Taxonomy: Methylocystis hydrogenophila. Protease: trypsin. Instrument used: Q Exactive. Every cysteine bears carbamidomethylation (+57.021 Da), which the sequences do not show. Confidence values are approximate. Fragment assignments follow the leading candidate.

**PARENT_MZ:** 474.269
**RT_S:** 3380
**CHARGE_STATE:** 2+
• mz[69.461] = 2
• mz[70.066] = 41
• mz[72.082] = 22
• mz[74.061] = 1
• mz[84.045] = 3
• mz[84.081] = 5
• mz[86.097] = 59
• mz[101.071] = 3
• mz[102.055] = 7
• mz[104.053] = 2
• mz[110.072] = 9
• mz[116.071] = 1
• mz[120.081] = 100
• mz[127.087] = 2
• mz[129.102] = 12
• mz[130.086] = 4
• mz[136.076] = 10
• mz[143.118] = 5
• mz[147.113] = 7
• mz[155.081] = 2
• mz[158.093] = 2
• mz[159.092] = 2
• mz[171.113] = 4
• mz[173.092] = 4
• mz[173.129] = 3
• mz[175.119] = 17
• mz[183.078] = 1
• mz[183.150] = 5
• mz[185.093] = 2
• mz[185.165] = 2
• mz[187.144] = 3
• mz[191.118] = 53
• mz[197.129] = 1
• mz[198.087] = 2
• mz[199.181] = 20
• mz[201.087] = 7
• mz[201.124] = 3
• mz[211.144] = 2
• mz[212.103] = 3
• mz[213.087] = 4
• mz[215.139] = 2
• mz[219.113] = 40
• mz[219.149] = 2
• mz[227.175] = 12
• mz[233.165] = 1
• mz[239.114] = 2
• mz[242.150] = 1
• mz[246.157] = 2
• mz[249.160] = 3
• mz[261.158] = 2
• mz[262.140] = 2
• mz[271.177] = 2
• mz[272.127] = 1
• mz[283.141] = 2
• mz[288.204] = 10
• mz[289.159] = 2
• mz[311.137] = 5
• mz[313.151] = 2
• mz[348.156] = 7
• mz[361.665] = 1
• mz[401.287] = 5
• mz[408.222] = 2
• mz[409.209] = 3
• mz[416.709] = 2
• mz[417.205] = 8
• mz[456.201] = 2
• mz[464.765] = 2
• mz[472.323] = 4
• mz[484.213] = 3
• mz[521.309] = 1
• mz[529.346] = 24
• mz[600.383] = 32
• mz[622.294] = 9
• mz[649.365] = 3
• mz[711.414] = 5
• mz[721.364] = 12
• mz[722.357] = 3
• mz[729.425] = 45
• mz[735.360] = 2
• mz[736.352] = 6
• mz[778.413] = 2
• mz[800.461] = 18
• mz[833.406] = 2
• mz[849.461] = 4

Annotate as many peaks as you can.
y(1) +R 175.119 | y(2) +L 288.204 | y(3) +L 401.287 | y(4) +A 472.323 | y(5) +G 529.346 | y(6) +A 600.383 | y(7) +E 729.425 | y(8) +A 800.461 | b(2) +FA 219.113 | b(3) +E 348.156 | y(1)-NH3 158.093 | y(2)-NH3 271.177 | y(7)-H2O 711.414 | a(2) 191.118 | internal-AE-CO 173.092 | internal-AE-H2O 183.078 | internal-LL-CO 199.181 | internal-AE 201.087 | internal-LL 227.175 | internal-GAL 242.150 | internal-AEA 272.127 | E-H2O immonium 84.045 | L/I immonium 86.097 | E immonium 102.055 | F immonium 120.081

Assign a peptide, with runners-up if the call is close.
FAEAGALLR
ID confidence: confident, 99%